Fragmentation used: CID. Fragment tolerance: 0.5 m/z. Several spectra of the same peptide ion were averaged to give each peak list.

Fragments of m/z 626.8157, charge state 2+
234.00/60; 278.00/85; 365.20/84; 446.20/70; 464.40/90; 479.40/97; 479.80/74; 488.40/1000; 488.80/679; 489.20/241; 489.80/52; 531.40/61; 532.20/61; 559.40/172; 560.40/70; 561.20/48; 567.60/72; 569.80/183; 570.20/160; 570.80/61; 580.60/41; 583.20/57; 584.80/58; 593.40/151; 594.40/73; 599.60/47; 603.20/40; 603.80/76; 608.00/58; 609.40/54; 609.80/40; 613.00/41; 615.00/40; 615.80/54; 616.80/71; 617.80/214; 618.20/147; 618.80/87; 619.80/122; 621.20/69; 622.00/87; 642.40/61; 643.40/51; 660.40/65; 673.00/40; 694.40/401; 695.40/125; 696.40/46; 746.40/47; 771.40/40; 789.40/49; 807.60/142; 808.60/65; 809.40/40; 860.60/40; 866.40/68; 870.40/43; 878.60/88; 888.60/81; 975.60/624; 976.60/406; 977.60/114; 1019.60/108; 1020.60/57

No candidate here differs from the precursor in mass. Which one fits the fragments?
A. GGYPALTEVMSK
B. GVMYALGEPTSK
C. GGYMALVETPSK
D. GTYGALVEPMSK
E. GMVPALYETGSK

A, that is, GGYPALTEVMSK.

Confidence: 0.99
Identified fragments: 365.20 [y(3)]; 464.40 [y(4)]; 479.40 [y(9)-H2O++]; 488.40 [y(9)++]; 531.40 [a(6)]; 559.40 [b(6)]; 560.40 [b(6) M+1]; 569.80 [y(10)++]; 593.40 [y(5)]; 594.40 [y(5) M+1]; 617.80 [precursor-H2O++]; 642.40 [b(7)-H2O]; 660.40 [b(7)]; 694.40 [y(6)]; 695.40 [y(6) M+1]; 771.40 [b(8)-H2O]; 789.40 [b(8)]; 807.60 [y(7)]; 808.60 [y(7) M+1]; 878.60 [y(8)]; 888.60 [b(9)]; 975.60 [y(9)]; 976.60 [y(9) M+1]; 1019.60 [b(10)]; 1020.60 [b(10) M+1]